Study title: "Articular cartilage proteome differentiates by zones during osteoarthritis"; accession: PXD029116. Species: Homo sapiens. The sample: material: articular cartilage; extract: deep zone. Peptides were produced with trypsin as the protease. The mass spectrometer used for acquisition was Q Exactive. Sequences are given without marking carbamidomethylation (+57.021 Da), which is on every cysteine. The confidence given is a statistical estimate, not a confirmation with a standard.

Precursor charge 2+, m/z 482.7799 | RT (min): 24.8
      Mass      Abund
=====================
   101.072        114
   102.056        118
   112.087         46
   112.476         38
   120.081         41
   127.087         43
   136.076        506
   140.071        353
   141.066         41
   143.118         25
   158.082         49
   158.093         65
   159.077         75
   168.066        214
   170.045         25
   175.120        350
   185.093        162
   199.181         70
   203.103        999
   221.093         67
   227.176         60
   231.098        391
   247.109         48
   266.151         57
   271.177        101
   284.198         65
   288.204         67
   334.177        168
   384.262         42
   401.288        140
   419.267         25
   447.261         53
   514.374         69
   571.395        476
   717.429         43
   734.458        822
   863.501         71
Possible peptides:
* TEYGLLIR: confident, 99%
Monoisotopic mass: 963.5389 Da | Bond coverage: 7 of 7 | Taxon: Homo sapiens | Observed mass: 963.545 Da | Residues the ladder does not order: none
Explained peaks: 102.06 = Imm-E, 112.09 = Imm-R-NH3, 136.08 = Imm-Y, 158.09 = y1-NH3, 175.12 = y1, 199.18 = int LL-CO, 203.10 = a2, 221.09 = int YG, 227.18 = int LL, 231.10 = b2, 271.18 = y2-NH3, 284.20 = int GLL, 288.20 = y2, 334.18 = int YGL, 384.26 = y3-NH3, 401.29 = y3, 447.26 = int YGLL, 514.37 = y4, 571.40 = y5, 717.43 = y6-NH3, 734.46 = y6, 863.50 = y7